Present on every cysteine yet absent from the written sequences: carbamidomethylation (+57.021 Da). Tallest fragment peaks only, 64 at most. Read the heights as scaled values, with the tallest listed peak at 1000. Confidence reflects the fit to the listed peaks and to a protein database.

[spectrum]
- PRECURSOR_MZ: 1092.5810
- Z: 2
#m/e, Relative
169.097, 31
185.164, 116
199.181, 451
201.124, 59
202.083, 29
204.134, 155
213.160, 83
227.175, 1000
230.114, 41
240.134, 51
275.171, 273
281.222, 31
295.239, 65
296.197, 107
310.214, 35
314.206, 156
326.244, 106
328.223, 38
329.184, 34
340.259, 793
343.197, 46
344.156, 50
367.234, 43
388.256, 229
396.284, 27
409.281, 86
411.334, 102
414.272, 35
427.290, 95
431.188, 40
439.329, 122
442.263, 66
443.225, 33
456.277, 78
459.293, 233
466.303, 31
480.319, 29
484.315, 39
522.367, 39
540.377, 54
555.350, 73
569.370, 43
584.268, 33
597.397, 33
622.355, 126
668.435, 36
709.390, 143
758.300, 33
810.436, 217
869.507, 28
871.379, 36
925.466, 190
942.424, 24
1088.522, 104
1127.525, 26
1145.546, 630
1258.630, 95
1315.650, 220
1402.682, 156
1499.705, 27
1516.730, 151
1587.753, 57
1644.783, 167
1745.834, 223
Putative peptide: no peptide assigned
Neutral mass: 2183.147 Da

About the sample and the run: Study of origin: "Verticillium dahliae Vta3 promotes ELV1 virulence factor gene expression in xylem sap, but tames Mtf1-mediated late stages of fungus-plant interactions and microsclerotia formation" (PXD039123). The sample was prepared from Verticillium dahliae JR2. Experimental condition: strain: JR2; material: mycelium; medium: potato dextrose medium; time: 5 days growth; extract: GFP-Trap pull-down eluate. Enzyme used for proteolysis: trypsin. Measured on Q Exactive HF. Charge deconvolution was applied to those fragments whose charge was readable.